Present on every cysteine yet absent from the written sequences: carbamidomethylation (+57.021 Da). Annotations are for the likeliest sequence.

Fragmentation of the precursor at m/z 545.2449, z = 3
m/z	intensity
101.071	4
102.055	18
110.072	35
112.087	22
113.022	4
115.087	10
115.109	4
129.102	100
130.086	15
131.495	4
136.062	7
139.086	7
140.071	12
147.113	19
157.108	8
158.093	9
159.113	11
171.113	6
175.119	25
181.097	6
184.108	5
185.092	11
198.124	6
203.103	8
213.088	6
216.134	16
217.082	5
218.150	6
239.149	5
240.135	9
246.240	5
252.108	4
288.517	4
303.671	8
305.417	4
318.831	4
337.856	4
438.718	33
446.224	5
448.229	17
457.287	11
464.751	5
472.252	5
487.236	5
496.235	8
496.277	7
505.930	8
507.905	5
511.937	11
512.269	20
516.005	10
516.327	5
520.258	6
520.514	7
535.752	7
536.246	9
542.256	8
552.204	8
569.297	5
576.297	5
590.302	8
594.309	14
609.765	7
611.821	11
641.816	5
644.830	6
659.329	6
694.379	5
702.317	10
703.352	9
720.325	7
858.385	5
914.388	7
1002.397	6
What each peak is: -
Best candidate: no reliable match
Precursor neutral mass: 1632.713 Da

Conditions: The origin of the sample is Homo sapiens. Recorded for this sample: material: cultured cells (cell line). Spectra were acquired on Q Exactive HF.